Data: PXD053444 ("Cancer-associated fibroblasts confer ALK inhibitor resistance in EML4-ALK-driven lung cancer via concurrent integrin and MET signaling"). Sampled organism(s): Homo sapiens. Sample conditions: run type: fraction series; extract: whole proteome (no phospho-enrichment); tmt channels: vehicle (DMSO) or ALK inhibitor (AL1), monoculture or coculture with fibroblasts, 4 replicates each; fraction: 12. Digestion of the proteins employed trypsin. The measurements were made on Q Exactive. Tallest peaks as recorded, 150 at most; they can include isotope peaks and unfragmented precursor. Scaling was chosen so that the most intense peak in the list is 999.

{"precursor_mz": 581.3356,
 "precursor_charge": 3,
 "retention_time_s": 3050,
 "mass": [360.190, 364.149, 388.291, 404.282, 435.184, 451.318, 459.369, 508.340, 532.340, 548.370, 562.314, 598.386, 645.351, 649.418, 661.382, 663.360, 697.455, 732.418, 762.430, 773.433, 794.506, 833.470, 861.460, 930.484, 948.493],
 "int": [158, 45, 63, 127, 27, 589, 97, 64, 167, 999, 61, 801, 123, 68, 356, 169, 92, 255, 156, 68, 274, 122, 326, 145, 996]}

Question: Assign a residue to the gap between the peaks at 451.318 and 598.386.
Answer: gap=147.068; residue=phenylalanine (F); residue mass=147.068

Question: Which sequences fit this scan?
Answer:
#1 [TMTpro]-VQEAESPVFK[TMTpro]: confident

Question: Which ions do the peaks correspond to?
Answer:
m/z 948.493: b6
m/z 598.386: y2
m/z 451.318: y1
m/z 661.382: b3
m/z 861.460: b5
m/z 794.506: y4
m/z 732.418: b4
m/z 532.340: b2
m/z 930.484: b6-H2O
m/z 404.282: b1
m/z 697.455: y3
Likely interfering peptide: [TMTpro]-QETVADFTPK[TMTpro] [z=3] - y2 548.370, b2 562.314, y3 649.418, b3 663.360, b4 762.430, b5 833.470